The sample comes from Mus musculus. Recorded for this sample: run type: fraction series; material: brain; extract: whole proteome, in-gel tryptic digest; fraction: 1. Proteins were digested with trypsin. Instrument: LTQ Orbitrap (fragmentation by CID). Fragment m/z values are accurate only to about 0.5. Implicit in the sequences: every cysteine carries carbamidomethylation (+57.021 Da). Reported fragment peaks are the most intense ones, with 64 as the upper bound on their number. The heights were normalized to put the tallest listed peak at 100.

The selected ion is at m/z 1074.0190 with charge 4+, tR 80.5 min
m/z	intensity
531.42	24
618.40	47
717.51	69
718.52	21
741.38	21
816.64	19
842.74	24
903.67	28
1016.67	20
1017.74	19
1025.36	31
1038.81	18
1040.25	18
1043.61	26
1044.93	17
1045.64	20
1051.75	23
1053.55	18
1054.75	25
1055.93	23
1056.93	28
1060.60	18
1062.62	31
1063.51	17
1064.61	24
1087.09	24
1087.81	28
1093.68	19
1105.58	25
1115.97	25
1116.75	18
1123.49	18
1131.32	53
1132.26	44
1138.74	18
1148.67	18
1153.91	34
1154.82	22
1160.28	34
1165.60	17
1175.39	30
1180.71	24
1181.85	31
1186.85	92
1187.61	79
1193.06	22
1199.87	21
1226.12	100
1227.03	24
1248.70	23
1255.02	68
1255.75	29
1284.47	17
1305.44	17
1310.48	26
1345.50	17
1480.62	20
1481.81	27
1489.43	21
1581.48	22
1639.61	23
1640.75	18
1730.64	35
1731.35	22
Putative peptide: TQEPAEPQKDELLGFTDQSFSPEDAESLSVLSVVSPDTAK with an M+1 precursor
Confidence in the match: tentative, 40%
Other possibilities: TQ(+0.98)EPAEPQKDELLGFTDQSFSPEDAESLSVLSVVSPDTAK (speculative, 20%); TQEPAEPQ(+0.98)KDELLGFTDQSFSPEDAESLSVLSVVSPDTAK (speculative, 15%); TQEPAEPQKDELLGFTDQ(+0.98)SFSPEDAESLSVLSVVSPDTAK (speculative, 5%)
Matched peaks (best match): y5 at 531.42, y6 at 618.40, y7 at 717.51, y7 isotope at 718.52, y8 at 816.64, b15++ at 842.74, y9 at 903.67, y10 at 1016.67, y11 at 1115.97, b21++ at 1175.39, y24++ at 1255.02, y25++ at 1305.44, b27++ at 1489.43